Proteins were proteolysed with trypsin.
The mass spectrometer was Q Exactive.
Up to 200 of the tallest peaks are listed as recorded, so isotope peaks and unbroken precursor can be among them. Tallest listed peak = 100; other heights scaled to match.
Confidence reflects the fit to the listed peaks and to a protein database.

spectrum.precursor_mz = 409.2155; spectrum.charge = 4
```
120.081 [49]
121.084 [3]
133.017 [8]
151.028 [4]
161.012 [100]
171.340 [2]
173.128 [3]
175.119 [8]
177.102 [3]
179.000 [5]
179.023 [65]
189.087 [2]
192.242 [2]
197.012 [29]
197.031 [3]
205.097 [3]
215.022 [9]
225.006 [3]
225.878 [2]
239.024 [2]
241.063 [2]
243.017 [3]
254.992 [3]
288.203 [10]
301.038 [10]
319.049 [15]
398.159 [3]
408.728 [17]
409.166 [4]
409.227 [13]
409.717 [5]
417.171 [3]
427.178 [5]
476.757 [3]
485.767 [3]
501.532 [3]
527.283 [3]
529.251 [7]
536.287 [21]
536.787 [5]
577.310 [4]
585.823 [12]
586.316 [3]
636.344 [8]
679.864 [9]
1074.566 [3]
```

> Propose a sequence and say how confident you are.
FGASTVTQHTTTARR [99%]

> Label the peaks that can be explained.
- y1, 175.12
- y8(2+), 485.77
- y9(2+), 536.29
- y10(2+), 585.82
- y11(2+), 636.34
- y12(2+), 679.86
- b2, 205.10
- y8-H2O(2+), 476.76
- y9-H2O(2+), 527.28
- y10-NH3(2+), 577.31
- a2, 177.10
- immonium F, 120.08
- immonium F+i, 121.08
- y9(2+)+i, 536.79